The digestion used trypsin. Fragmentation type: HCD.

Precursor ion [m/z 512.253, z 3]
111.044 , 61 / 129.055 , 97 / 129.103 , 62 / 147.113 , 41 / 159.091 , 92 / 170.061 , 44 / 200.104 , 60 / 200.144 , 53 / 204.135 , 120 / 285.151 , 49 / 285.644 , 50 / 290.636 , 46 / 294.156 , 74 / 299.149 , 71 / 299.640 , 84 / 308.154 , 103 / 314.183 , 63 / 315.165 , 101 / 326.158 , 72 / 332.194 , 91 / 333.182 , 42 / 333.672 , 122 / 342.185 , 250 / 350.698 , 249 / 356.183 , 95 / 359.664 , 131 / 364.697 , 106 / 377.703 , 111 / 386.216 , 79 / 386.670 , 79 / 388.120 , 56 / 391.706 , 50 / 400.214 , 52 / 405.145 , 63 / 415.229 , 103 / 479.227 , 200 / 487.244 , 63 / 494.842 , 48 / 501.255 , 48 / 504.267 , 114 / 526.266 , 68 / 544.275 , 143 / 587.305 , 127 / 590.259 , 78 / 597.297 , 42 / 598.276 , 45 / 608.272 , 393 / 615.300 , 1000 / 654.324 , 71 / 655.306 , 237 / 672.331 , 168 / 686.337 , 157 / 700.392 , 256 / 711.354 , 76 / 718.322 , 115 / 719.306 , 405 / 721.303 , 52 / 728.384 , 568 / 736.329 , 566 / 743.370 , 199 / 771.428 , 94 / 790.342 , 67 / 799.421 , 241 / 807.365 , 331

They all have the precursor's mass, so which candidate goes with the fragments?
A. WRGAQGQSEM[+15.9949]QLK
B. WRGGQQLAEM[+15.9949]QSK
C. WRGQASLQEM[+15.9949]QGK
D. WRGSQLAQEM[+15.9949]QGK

D fits best.

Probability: 0.99
Matched peaks: 129.10 [y1-H2O] | 147.11 [y1] | 159.09 [W immonium] | 200.10 [internal AQ] | 204.14 [y2] | 299.15 [b5-H2O 2+] | 299.64 [b5-NH3 2+] | 308.15 [b5 2+] | 314.18 [y3-H2O] | 315.17 [y3-NH3] | 326.16 [b2-NH3] | 332.19 [y3] | 356.18 [b6-NH3 2+] | 359.66 [y6-H2O 2+] | 364.70 [b6 2+] | 400.21 [b3] | 405.15 [internal QEM[+15.9949]] | 415.23 [y4-CH4SO] | 479.23 [y4] | 487.24 [b4] | 544.28 [y5-CH4SO] | 587.31 [a5] | 590.26 [y5-H2O] | 598.28 [b5-NH3] | 608.27 [y5] | 615.30 [b5] | 672.33 [y6-CH4SO] | 700.39 [a6] | 711.35 [b6-NH3] | 718.32 [y6-H2O] | 719.31 [y6-NH3] | 728.38 [b6] | 736.33 [y6] | 743.37 [y7-CH4SO] | 771.43 [a7] | 790.34 [y7-NH3] | 799.42 [b7] | 807.37 [y7]